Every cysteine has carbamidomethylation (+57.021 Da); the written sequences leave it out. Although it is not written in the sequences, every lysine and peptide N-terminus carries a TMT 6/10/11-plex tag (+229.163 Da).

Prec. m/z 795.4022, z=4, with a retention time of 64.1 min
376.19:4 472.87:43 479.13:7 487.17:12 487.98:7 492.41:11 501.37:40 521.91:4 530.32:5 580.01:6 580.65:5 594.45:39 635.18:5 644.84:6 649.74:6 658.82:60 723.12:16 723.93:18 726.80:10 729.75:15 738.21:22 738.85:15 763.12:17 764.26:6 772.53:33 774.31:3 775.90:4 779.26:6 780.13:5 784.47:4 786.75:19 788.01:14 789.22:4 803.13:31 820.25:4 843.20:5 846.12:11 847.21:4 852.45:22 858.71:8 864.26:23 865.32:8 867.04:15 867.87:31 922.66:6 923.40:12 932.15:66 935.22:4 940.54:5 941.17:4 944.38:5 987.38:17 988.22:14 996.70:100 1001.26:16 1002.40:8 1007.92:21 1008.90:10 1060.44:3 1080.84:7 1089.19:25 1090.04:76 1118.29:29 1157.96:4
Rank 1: EYLQTHWEEEECQQDVSLLRK 99%
Modifications: only the fixed ones | Monoisotopic mass: 3177.5807 Da | Precursor mass error: -0.3 ppm | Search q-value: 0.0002 | Protein: Enolase-phosphatase E1 (Enoph1, Q8BGB7) | Protein positions: 41-61 | Species: Mus musculus | Precursor neutral mass: 3177.580 Da | Stretches of unproven order: E1-L3, W7-E8, C12-Q14, V16-R20
Ions assigned:
y1 376.19
y6(2+) 472.87
b6(2+) 501.37
y7(2+) 530.32
b7(2+) or y8(2+) 594.45
b3 635.18
b8(2+) 658.82
b9(2+) 723.12
y15(3+) 726.80
y10(2+) 738.21
b4 763.12
b4 M+1 764.26
y16(3+) 772.53
b10(2+) 788.01
y11(2+) 803.13
b5-H2O 846.12
b11(2+) 852.45
b5 864.26
b5 M+1 865.32
y12(2+) 867.87
b12(2+) or y13(2+) 932.15
y6 944.38
b13-H2O(2+) or y14-H2O(2+) 987.38
y14(2+) or b13(2+) 996.70
b6 1001.26
b6 M+1 1002.40
b14(2+) 1060.44
y15(2+) 1089.19
b15(2+) 1118.29
y16(2+) 1157.96

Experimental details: Origin (species): Mus musculus. Peptides were generated by digestion with trypsin. Spectra were acquired by CID fragmentation. The fragment scans are low resolution (about ±0.5 m/z).